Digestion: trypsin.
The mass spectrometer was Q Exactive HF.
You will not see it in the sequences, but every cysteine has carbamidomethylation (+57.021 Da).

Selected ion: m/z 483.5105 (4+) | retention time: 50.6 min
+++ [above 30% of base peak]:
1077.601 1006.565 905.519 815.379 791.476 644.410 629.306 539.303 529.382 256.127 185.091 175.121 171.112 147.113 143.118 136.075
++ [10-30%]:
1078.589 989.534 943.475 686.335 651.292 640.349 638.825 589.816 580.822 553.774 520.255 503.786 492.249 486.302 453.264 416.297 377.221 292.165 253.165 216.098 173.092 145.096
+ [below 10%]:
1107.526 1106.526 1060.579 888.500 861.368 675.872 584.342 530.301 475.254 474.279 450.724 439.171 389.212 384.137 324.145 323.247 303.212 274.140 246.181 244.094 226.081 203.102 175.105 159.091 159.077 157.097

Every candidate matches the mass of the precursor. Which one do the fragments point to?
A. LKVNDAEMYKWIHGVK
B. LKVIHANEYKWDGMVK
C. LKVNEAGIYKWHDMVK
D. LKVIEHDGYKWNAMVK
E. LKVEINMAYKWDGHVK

Answer: C
Matching the b and y ions to the spectrum gives 2 for A, 5 for B, 11 for C, 3 for D and 2 for E.

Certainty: 0.99
Marked peaks: 147.113 y1+, 246.181 y2+, 377.221 y3+, 492.249 y4+, 629.306 y5+, 815.379 y6+, 943.475 y7+, 1106.526 y8+, 553.774 y8++, 638.825 y10++, 584.342 b5+, 323.247 b3-H2O+, 439.171 int WHD, 136.075 Y immonium, 159.091 W immonium, 1107.526 y8+ iso1
Another precursor seems to contribute: VATTATNFDILKR (3+, m/z 483.94): 171.112 b2+, 303.212 y2+, 416.297 y3+, 529.382 y4+, 644.410 y5+, 791.476 y6+, 905.519 y7+, 1006.565 y8+, 1077.601 y9+